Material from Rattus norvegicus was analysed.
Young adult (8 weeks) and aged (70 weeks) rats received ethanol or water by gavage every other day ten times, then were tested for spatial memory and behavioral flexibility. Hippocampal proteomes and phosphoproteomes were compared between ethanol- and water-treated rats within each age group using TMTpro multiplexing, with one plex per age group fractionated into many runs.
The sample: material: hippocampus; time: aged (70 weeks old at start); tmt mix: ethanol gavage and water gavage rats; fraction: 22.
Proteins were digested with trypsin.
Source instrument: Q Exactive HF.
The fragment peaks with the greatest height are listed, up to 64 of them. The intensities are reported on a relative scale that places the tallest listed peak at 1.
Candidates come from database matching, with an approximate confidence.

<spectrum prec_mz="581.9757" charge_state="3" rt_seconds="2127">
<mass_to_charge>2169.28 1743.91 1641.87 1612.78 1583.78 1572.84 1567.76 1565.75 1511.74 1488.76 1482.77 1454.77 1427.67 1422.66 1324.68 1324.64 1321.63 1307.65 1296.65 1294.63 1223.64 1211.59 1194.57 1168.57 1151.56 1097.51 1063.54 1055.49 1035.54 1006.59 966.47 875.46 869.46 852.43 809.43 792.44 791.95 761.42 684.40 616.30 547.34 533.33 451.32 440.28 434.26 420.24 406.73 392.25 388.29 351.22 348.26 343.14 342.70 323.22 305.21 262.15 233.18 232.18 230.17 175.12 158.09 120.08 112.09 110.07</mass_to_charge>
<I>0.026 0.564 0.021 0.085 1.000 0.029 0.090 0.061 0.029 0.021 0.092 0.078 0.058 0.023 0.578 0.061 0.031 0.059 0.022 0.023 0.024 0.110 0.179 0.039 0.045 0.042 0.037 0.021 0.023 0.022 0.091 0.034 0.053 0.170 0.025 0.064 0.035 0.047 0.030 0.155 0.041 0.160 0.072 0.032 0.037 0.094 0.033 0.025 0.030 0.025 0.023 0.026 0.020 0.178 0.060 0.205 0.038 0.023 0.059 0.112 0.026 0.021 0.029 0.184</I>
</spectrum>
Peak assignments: 112.09 Imm-R-NH3, 158.09 y(1)-NH3, 175.12 y(1), 262.15 y(2), 305.21 cleaved tag, 343.14 PMN internal, 351.22 PRP internal, 392.25 a(1), 420.24 b(1), 533.33 b(2), 616.30 y(5), 761.42 b(4), 852.43 y(7)-NH3, 869.46 y(7), 875.46 b(5), 966.47 y(8)-NH3, 1097.51 y(9)-NH3, 1194.57 y(10)-NH3, 1211.59 y(10), 1307.65 y(11)-NH3, 1324.68 y(11), 1454.77 a(10), 1482.77 b(10), 1743.91 p
Leading candidate: (+304.21)-DLPMNPRPQESR
Posterior probability: 99%
Alternative assignments: n/a
PTMs: a TMTpro tag on the N-terminus
Elemental formula: C67[13C]7H123N21[15N]2O23S
Matched intensity: 52%
Cleavages seen: 7 of 11
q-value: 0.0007
From protein: Serine/threonine-protein kinase MRCK alpha (Cdc42bpa, O54874)
Protein positions: 1594-1605
Organism: Rattus norvegicus